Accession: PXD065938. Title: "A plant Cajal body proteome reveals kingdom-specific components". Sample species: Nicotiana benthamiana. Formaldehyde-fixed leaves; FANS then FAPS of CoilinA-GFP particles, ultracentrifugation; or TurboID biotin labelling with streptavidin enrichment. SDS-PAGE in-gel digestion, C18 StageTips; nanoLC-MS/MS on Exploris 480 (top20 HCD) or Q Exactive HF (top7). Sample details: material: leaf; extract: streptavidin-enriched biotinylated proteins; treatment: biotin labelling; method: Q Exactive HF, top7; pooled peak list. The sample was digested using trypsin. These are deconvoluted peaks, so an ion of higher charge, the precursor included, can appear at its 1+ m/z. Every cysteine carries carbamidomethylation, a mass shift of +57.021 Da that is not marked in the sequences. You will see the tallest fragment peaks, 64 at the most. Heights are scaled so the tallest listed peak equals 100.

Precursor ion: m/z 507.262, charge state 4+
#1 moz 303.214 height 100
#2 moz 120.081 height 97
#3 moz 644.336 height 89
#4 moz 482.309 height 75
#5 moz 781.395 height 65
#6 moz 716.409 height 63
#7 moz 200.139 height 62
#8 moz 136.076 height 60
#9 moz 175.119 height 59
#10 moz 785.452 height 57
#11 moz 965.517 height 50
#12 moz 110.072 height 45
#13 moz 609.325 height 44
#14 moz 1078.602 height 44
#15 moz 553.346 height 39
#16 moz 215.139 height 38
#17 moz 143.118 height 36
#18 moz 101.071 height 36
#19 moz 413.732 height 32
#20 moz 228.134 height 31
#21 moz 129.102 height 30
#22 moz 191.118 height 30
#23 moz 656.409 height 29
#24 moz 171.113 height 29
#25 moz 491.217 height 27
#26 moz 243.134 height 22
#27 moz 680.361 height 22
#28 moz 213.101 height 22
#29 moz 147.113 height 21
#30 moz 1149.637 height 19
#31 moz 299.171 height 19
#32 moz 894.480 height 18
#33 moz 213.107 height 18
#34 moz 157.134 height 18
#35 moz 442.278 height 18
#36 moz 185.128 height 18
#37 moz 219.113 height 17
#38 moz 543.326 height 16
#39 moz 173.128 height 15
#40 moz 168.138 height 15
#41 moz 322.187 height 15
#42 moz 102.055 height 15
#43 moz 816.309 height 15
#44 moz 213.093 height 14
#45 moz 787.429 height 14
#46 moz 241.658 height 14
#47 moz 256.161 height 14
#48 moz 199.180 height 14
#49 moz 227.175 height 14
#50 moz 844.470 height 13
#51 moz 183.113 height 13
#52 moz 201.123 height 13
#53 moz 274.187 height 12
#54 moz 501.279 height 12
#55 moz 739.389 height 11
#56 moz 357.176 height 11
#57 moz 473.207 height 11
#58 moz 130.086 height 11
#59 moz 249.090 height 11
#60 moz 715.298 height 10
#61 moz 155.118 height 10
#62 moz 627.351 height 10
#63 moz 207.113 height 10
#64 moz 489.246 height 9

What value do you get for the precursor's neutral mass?
2025.019 Da, from (m/z − 1.00728) × 4.

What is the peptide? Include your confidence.
IETM(+15.99)LGDTAIAIHPEDKR
Assignment confidence: 0.99

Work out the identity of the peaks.
175.12,y1
303.21,y2
644.34,y5
781.40,y6
894.48,y7
965.52,y8
1078.60,y9
1149.64,y10
243.13,b2
491.22,b4
473.21,b4-H2O
215.14,a2
322.19,int. AIH
102.06,Imm-E
110.07,Imm-H